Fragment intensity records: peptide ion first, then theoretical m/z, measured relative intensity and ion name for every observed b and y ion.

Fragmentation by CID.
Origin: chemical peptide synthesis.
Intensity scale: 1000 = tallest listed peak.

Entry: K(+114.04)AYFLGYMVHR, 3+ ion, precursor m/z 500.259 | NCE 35
156.5926|20 = y2++
157.5948|20 = b2++
175.1190|200 = y1+
206.1268|50 = y3++
239.1264|20 = b3++
271.6470|220 = y4++
312.1779|490 = y2+
314.1823|150 = b2+
353.1787|350 = y5++
369.2027|70 = b5++
381.6894|600 = y6++
397.7134|60 = b6++
411.2463|1000 = y3+
438.2314|140 = y7++
477.2456|210 = b3+
479.2451|330 = b7++
511.7657|130 = y8++
542.2867|1000 = y4+
544.7653|150 = b8++
593.2973|710 = y9++
594.2995|140 = b9++
624.3140|440 = b4+
628.8159|180 = y10++
662.8290|380 = b10++
705.3501|200 = y5+
737.3981|260 = b5+
762.3716|480 = y6+
794.4196|600 = b6+
875.4556|40 = y7+
957.4828|240 = b7+
1088.5233|60 = b8+
1187.5918|30 = b9+

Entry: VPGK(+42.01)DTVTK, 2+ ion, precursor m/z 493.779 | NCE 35
197.1284|20 = b2+
248.1605|10 = y2+
395.7189|20 = y7++
424.2554|10 = b4+
444.2453|1000 = y8++
448.2766|40 = y4+
539.2824|30 = b5+
563.3035|30 = y5+
739.3985|10 = b7+
790.4305|120 = y7+
840.4462|10 = b8+
887.4833|40 = y8+

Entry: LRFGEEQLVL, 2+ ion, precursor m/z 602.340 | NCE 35
231.1703|30 = y2+
270.1924|20 = b2+
430.7167|20 = b7++
474.2823|20 = b4+
487.2587|250 = b8++
536.7929|1000 = b9++
732.3675|20 = b6+
860.4261|30 = b7+
934.4880|20 = y8+
973.5101|140 = b8+
1072.5786|20 = b9+

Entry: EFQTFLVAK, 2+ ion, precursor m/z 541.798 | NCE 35
215.6548|30 = y4++
218.1499|360 = y2+
277.1183|70 = b2+
317.2183|410 = y3+
339.7129|20 = y6++
403.7422|270 = y7++
405.1768|70 = b3+
430.3024|990 = y4+
477.2764|80 = y8++
506.2245|90 = b4+
577.3708|770 = y5+
653.2930|40 = b5+
678.4185|1000 = y6+
766.3770|60 = b6+
806.4771|280 = y7+
865.4454|60 = b7+
936.4825|50 = b8+
953.5455|30 = y8+

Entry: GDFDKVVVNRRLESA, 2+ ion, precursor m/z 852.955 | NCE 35
575.3148|20 = y5+
635.8831|820 = y11++
643.8518|50 = b11++
662.3144|40 = b6+
693.3966|20 = y12++
700.3939|20 = b12++
731.4158|70 = y6+
761.3828|20 = b7+
764.9152|150 = b13++
766.9308|1000 = y13++
808.4312|60 = b14++
845.4588|30 = y7+
1043.5956|10 = y9+
1130.5953|10 = b10+

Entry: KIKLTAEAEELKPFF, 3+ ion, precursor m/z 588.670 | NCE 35
166.0863|10 = y1+
242.1863|30 = b2+
313.1547|20 = y2+
328.2287|10 = b6++
370.2813|30 = b3+
392.7500|60 = b7++
410.2074|220 = y3+
428.2686|120 = b8++
455.2395|20 = y7++
483.3653|60 = b4+
490.7580|30 = y8++
492.7899|140 = b9++
538.3024|240 = y4+
555.2793|30 = y9++
557.3112|140 = b10++
613.8531|210 = b11++
641.3217|20 = y11++
651.3865|290 = y5+
655.4501|110 = b6+
677.9006|360 = b12++
697.8638|20 = y12++
726.4271|100 = b13++
761.9112|120 = y13++
780.4291|280 = y6+
784.4927|130 = b7+
799.9612|1000 = b14++
818.4532|150 = y14++
855.5298|90 = b8+
909.4716|140 = y7+
980.5088|70 = y8+
984.5724|30 = b9+
1113.6150|20 = b10+
1226.6991|40 = b11+

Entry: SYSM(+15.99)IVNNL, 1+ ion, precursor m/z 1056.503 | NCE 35
338.1347|26 = b3+
360.1878|78 = y3+
459.2562|117 = y4+
485.1701|130 = b4+
572.3402|195 = y5+
598.2542|559 = b5+
697.3225|1000 = b6+
719.3756|117 = y6+
806.4077|325 = y7+
811.3655|493 = b7+
925.4084|1000 = b8+
969.4710|13 = y8+

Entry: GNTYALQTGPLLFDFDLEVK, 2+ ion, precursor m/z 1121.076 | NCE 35
375.2238|20 = y3+
488.3079|60 = y4+
507.2198|20 = b5+
603.3348|160 = y5+
620.3038|70 = b6+
668.3634|10 = y11++
748.3624|50 = b7+
750.4033|90 = y6+
849.4101|140 = b8+
865.4302|210 = y7+
867.9693|30 = y15++
903.4879|20 = y16++
906.4316|60 = b9+
985.0195|70 = y17++
1012.4986|400 = y8+
1035.5433|30 = y18++
1092.5648|10 = y19++
1125.5826|20 = y9+
1229.6525|110 = b12+
1238.6667|20 = y10+
1335.7195|550 = y11+
1376.7208|70 = b13+
1392.7410|1000 = y12+
1491.7478|50 = b14+
1493.7886|620 = y13+
1621.8472|200 = y14+
1638.8163|20 = b15+
1734.9313|120 = y15+
1753.8431|30 = b16+
1805.9684|60 = y16+
1866.9272|30 = b17+
1995.9698|30 = b18+

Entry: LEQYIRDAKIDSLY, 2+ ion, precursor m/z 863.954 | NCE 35
295.1652|40 = y2+
371.1925|130 = b3+
382.1973|30 = y3+
405.2238|20 = y7++
459.7376|20 = b7++
462.7373|10 = y8++
495.2562|40 = b8++
497.2242|40 = y4+
534.2559|120 = b4+
540.7878|50 = y9++
559.3036|100 = b9++
597.3299|40 = y10++
610.3083|120 = y5+
615.8457|430 = b10++
647.3399|130 = b5+
673.3591|920 = b11++
678.8615|40 = y11++
716.8752|440 = b12++
738.4033|190 = y6+
742.8908|560 = y12++
773.4172|850 = b13++
803.4410|290 = b6+
807.4121|100 = y13++
809.4404|380 = y7+
918.4680|710 = b7+
924.4673|60 = y8+
989.5051|1000 = b8+
1080.5684|160 = y9+
1117.6000|750 = b9+
1193.6525|110 = y10+
1230.6841|400 = b10+
1345.7111|140 = b11+
1356.7158|70 = y11+
1432.7430|40 = b12+
1484.7744|20 = y12+

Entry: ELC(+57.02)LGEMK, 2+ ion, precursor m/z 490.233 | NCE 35
147.1128|20 = y1+
243.1339|20 = b2+
278.1533|200 = y2+
369.1697|260 = y6++
403.1646|20 = b3+
407.1959|240 = y3+
464.2173|1000 = y4+
516.2487|10 = b4+
577.3014|320 = y5+
702.3127|20 = b6+
737.3320|150 = y6+

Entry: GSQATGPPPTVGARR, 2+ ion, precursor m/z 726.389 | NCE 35
273.1194|200 = b3+
344.1565|200 = b4+
378.7274|200 = y7++
402.2572|67 = y3+
427.2538|267 = y8++
445.2041|267 = b5+
459.2786|200 = y4+
475.7802|733 = y9++
502.2256|133 = b6+
504.2909|1000 = y10++
554.8147|600 = y11++
558.3470|200 = y5+
590.3333|600 = y12++
599.2784|133 = b7+
639.3335|133 = b14++
654.3625|400 = y13++
659.3947|133 = y6+
696.3311|667 = b8+
697.8786|467 = y14++
756.4475|200 = y7+
793.3839|267 = b9+
853.5002|333 = y8+
950.5530|333 = y9+
993.5000|133 = b11+
1007.5745|333 = y10+
1108.6222|200 = y11+
1277.6597|933 = b14+

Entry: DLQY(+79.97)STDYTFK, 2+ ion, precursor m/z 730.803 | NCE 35
229.1183|40 = b2+
294.1812|40 = y2+
357.1768|80 = b3+
395.2289|120 = y3+
558.2922|120 = y4+
600.2065|280 = b4+
616.7472|1000 = y9++
673.3192|220 = y5+
687.2385|100 = b5+
774.3668|160 = y6+
788.2863|30 = b6+
861.3989|390 = y7+
903.3132|70 = b7+
1066.3765|70 = b8+
1104.4286|640 = y8+
1167.4242|40 = b9+
1232.4871|60 = y9+
1314.4926|20 = b10+

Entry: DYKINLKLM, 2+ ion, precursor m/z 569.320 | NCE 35
263.1424|140 = y2+
279.0975|40 = b2+
391.2374|70 = y3+
407.1925|40 = b3+
430.2753|250 = y7++
438.2529|50 = b7++
494.7949|460 = b8++
504.3214|70 = y4+
511.8070|1000 = y8++
520.2766|130 = b4+
618.3643|160 = y5+
634.3195|40 = b5+
731.4484|280 = y6+
747.4036|150 = b6+
859.5434|100 = y7+
875.4985|310 = b7+
988.5826|40 = b8+

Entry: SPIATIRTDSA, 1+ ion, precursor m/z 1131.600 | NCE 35
662.3468|10 = y6+
739.4461|60 = b7+
763.3945|10 = y7+
834.4316|20 = y8+
840.4938|20 = b8+
947.5156|40 = y9+
955.5208|1000 = b9+
1042.5527|70 = b10+
1044.5684|10 = y10+